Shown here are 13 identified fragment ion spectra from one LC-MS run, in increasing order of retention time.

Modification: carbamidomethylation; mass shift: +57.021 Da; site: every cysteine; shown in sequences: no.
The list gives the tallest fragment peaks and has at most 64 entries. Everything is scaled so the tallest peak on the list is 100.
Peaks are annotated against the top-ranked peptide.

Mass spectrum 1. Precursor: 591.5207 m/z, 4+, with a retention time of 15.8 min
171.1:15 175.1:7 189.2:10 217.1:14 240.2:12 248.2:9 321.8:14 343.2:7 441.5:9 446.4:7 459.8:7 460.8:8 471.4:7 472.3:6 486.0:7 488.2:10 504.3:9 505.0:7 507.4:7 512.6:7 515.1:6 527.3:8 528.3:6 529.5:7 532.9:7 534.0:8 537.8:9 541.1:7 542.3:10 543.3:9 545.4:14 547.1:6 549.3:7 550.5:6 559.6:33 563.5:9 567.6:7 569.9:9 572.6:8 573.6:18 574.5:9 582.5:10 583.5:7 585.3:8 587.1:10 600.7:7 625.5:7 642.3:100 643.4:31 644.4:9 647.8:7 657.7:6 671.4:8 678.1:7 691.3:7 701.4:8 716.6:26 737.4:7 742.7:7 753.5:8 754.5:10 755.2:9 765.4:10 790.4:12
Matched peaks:
175.1,y1
488.2,y4
545.4,y5
642.3,y6
321.8,y6++
765.4,y14++
716.6,y20+++
217.1,b2
527.3,y5-H2O
189.2,a2
587.1,parent-H2O++++
643.4,y6 M+1
Top hit: TDDGSTEKSKDADDQKPGPSER
Reliability: 0.99

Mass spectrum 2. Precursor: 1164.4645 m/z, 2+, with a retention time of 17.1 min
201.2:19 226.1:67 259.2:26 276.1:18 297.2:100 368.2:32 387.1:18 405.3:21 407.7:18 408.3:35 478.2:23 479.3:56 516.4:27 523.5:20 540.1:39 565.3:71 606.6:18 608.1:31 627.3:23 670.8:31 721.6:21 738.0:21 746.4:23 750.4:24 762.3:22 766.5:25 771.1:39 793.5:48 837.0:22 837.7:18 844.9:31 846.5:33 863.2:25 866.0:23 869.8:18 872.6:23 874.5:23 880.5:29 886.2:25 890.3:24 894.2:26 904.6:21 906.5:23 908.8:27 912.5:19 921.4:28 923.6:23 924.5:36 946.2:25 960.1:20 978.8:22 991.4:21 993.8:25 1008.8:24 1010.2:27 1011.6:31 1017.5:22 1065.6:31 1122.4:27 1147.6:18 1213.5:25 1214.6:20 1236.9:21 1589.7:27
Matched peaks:
276.1,y2
405.3,y3
750.4,y6
924.5,y8
1011.6,y9
1213.5,y11
1589.7,y15
297.2,b3
259.2,y2-NH3
516.4,y4-H2O
906.5,y8-H2O
872.6,y17-H2O++
408.3,b4-NH3
478.2,b5-H2O
479.3,b5-NH3
721.6,b8-H2O
1214.6,y11 M+1
Top hit: QAPQAAGDSSSDSDSSSSEEEEK
Reliability: 0.90

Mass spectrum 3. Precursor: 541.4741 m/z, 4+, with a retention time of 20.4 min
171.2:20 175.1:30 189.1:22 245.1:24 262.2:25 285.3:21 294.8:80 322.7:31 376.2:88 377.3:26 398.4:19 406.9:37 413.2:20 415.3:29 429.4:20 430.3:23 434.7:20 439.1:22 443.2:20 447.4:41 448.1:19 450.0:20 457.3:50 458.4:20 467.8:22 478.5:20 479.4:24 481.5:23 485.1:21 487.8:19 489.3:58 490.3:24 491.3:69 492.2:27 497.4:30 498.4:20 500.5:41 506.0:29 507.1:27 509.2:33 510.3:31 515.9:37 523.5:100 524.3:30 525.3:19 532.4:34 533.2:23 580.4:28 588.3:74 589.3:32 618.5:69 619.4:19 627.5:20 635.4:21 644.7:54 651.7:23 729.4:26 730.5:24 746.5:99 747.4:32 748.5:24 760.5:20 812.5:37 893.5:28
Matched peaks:
175.1,y1
376.2,y4
491.3,y5
588.3,y6
294.8,y6++
746.5,y8
285.3,b2
413.2,b3
515.9,b8++
580.4,b9++
729.4,y8-NH3
644.7,b10++ or b17+++
377.3,y4 M+1
492.2,y5 M+1
589.3,y6 M+1
747.4,y8 M+1
Top hit: HFKDEEEDEEEASPDGSGR
Reliability: 0.99

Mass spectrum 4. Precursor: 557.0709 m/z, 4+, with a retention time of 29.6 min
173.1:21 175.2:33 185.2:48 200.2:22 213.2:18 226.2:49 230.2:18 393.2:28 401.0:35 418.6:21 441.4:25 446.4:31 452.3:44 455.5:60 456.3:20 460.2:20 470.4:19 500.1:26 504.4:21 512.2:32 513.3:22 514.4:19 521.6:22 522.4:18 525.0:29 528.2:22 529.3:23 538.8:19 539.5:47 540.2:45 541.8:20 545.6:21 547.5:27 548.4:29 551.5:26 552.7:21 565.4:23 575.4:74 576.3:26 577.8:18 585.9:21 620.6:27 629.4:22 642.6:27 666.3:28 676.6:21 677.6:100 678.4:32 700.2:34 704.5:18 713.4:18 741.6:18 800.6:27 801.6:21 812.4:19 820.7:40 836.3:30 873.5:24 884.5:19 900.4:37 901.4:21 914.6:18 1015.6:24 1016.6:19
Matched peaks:
175.2,y1
504.4,y4
575.4,y5
800.6,y7
401.0,y7++
914.6,y8
1015.6,y9
677.6,y12++
452.3,y12+++
741.6,y13++
820.7,y15++
200.2,b2
713.4,b14++
576.3,y5 M+1
1016.6,y9 M+1
Top hit: KATATISAKPQITNPKAEVTR
Reliability: 0.99

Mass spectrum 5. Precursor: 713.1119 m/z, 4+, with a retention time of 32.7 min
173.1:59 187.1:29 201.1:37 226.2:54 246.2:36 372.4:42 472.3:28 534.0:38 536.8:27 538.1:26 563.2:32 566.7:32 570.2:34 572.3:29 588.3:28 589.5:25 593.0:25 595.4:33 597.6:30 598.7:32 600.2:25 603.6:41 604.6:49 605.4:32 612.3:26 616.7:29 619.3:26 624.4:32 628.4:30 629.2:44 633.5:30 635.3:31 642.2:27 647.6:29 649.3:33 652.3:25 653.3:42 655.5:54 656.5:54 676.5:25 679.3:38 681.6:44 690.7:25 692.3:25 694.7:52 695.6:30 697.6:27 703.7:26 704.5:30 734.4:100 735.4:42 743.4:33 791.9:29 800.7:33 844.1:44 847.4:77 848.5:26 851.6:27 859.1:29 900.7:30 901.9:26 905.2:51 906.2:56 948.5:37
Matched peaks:
246.2,y2
847.4,y7
948.5,y8
201.1,b2
692.3,b13++
800.7,b15++
844.1,b16++
588.3,y5-NH3
173.1,a2
534.0,b10++ or b15+++
848.5,y7 M+1
Top hit: SLLKKPDGVKESTESSNTTIEDEDVK
Reliability: 0.99

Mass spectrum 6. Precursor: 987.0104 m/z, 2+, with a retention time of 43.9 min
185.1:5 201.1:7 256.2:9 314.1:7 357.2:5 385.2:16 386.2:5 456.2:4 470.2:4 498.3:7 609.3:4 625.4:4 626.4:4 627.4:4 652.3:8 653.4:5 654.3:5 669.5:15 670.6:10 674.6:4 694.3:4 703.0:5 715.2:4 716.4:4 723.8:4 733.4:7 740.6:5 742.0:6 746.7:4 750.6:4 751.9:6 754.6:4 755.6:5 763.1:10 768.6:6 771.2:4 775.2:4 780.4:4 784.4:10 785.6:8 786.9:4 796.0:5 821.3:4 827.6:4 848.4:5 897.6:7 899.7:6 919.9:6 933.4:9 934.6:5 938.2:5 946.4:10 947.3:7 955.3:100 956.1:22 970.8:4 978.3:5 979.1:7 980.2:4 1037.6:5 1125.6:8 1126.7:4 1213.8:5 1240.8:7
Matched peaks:
733.4,y6
848.4,y7
185.1,b2
256.2,b3
385.2,b4
498.3,b5
768.6,b8
897.6,b9
1125.6,b11
1240.8,b12
716.4,y6-NH3
946.4,y8-NH3
750.6,b8-H2O
784.4,b15-H2O++
357.2,a4
669.5,a7
740.6,a8
386.2,b4 M+1
947.3,y8-NH3 M+1
1126.7,b11 M+1
Top hit: ALAEIAKAELDDTPM(+15.99)RGR
Reliability: 0.99

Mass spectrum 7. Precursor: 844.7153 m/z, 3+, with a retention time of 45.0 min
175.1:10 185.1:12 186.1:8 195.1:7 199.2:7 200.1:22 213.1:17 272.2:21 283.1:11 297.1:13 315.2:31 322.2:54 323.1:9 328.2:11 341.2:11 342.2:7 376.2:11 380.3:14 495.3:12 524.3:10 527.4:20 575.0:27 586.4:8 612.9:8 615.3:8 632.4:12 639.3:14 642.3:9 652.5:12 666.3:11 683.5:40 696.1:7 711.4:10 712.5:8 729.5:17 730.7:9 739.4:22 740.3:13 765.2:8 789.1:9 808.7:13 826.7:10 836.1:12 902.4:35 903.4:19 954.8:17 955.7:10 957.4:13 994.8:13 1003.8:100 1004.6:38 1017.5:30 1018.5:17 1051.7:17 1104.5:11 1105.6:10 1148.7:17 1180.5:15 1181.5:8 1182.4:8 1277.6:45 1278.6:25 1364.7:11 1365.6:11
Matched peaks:
175.1,y1
322.2,y2
524.3,y4
652.5,y5
739.4,y6
902.4,y7
1017.5,y8
1180.5,y9
1277.6,y10
639.3,y10++
1364.7,y11
1003.8,y17++
200.1,b2
315.2,b3
527.4,b5
297.1,b3-H2O
740.3,y6 M+1
903.4,y7 M+1
1018.5,y8 M+1
1181.5,y9 M+1
1278.6,y10 M+1
1365.6,y11 M+1
Top hit: AKDPDPPGKDFSPYDYSQSDFR
Reliability: 0.99

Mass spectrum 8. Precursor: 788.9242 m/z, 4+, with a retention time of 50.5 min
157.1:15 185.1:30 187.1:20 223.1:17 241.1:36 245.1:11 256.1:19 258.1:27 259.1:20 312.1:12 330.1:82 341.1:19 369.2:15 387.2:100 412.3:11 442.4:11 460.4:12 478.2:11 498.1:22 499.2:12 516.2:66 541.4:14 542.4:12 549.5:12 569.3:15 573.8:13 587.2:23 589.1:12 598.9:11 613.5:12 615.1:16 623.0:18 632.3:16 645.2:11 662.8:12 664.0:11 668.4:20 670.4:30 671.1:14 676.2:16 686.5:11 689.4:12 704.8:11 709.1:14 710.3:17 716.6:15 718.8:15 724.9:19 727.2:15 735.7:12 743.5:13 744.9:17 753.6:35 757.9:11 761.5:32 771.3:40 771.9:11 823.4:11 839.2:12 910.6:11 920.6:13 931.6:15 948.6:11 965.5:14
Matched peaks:
670.4,y6
623.0,y11++
735.7,y13++
948.6,y18++
185.1,b2
256.1,b3
823.4,b9
412.3,b9++
157.1,a2
Top hit: LAAAALKPSATFDPGSGQQPTPTKFPQAQVK
Reliability: 0.90

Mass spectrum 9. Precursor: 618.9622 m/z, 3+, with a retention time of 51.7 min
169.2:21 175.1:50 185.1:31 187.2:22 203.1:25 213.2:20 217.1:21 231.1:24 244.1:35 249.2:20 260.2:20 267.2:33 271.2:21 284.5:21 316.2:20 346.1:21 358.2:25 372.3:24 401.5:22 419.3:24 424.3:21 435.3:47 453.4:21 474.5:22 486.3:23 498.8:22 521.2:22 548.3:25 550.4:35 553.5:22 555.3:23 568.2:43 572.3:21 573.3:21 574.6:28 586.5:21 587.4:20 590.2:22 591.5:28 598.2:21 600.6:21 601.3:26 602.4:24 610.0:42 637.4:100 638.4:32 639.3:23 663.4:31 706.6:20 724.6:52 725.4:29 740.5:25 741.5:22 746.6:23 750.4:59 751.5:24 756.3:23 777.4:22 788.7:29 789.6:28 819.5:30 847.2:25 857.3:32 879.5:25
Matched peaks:
175.1,y1
435.3,y3
550.4,y4
637.4,y5
750.4,y6
879.5,y7
231.1,b2
316.2,b6++
424.3,b8++
553.5,b10++
610.0,b11++
638.4,y5 M+1
751.5,y6 M+1
Top hit: DDSKGKSEEELSDLFR
Reliability: 0.99

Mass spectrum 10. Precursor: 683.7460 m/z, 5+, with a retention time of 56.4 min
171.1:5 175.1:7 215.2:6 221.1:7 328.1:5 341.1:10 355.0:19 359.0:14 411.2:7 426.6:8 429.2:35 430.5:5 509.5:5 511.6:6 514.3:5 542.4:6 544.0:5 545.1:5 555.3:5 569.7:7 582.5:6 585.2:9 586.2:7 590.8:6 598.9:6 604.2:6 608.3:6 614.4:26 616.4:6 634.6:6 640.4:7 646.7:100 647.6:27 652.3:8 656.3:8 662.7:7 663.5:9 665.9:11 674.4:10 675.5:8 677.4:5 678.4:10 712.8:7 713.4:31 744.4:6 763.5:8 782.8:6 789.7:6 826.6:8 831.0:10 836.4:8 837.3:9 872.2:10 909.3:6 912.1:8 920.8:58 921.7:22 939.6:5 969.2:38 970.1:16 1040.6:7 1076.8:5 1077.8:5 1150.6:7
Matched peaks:
175.1,y1
514.3,y4
585.2,y5
920.8,y17++
614.4,y17+++
969.2,y18++
646.7,y18+++
1076.8,y21++
909.3,b9
1150.6,b12
837.3,b18++
872.2,y16++ or b19++
Top hit: FGQAATM(+15.99)EGIGAIGGTPPAFNRPAPGAEFAPNKR
Reliability: 0.90

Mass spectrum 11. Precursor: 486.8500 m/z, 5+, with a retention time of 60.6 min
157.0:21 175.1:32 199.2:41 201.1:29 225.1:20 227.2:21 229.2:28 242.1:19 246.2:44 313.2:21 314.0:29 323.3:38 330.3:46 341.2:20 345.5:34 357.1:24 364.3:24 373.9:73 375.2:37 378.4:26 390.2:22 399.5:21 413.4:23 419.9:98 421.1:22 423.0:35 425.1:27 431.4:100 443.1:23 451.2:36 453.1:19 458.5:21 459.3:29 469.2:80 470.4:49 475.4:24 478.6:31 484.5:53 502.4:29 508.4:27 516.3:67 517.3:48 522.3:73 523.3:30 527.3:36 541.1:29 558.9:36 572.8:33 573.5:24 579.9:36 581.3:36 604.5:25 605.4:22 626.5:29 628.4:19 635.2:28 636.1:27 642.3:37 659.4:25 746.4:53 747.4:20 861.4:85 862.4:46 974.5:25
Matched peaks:
175.1,y1
246.2,y2
375.2,y3
522.3,y4
659.4,y5
330.3,y5++
746.4,y6
373.9,y6++
861.4,y7
431.4,y7++
974.5,y8
579.9,y10++
527.3,b4
642.3,b5
378.4,b6++
516.3,b8++
572.8,b9++
229.2,y2-NH3
523.3,y4 M+1
747.4,y6 M+1
862.4,y7 M+1
Top hit: RQNKDLM(+15.99)ELQALIDSHFEAR
Reliability: 0.99

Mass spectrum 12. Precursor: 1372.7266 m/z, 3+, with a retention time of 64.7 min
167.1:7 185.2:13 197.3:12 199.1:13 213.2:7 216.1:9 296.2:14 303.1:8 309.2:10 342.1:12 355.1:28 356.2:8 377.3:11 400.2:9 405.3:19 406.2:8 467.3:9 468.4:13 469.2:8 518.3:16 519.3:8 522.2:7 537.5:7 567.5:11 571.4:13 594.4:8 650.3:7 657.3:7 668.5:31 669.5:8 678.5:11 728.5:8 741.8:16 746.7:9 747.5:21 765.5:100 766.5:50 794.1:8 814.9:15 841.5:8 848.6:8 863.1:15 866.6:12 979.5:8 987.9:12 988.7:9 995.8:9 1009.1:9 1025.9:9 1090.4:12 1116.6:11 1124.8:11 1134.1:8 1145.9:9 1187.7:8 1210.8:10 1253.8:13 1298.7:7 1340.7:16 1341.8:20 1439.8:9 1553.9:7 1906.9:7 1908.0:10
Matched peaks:
571.4,y5
668.5,y6
765.5,y7
866.6,y8
995.8,y9
1253.8,y11
1340.7,y12
1439.8,y13
1906.9,y17
1908.0,y35++
216.1,b2
303.1,b3
400.2,b4
747.5,y7-H2O
848.6,y8-H2O
199.1,b2-NH3
1145.9,y31+++ or b22-NH3++
669.5,y6 M+1
766.5,y7 M+1
Top hit: SQSPSPPPLPEDLEKAPVVLQPEQIVSEEETPPPLLTK
Reliability: 0.90

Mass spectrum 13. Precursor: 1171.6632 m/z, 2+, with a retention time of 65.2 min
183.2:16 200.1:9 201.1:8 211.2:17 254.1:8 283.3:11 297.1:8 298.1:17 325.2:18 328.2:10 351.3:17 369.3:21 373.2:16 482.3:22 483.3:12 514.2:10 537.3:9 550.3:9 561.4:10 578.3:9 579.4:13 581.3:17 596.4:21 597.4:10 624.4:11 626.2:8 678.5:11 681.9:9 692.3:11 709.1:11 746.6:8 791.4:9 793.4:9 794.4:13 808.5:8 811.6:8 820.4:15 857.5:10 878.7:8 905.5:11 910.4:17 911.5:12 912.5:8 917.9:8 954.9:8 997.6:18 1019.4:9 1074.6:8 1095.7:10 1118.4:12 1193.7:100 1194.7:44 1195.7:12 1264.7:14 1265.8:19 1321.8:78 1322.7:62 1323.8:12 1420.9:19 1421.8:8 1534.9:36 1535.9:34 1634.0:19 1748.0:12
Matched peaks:
373.2,y3
910.4,y9
997.6,y10
1193.7,y12
1264.7,y13
1321.8,y14
1420.9,y15
1534.9,y16
1634.0,y17
325.2,b3
596.4,b6
808.5,b8
211.2,b2-NH3
578.3,b6-H2O
579.4,b6-NH3
791.4,b8-NH3
905.5,b9-NH3
200.1,a2
297.1,a3
911.5,y9 M+1
1194.7,y12 M+1
1322.7,y14 M+1
1421.8,y15 M+1
1535.9,y16 M+1
Top hit: NLPISALVNVGAPVSPAQAGLPTR
Reliability: 0.90

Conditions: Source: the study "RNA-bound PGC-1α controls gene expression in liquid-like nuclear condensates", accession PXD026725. Organism(s): Mus musculus. The study asks how the C-terminal domain of the transcriptional coactivator PGC-1α binds RNA and assembles protein complexes in muscle cells. Recombinant His-tagged PGC-1α CTD was used to pull down interacting proteins from C2C12 myotube nuclear extracts, with or without RNase treatment, against no-bait controls; TMT proteomics was also performed. The protease used was trypsin. The fragment scans are low resolution (about ±0.5 m/z).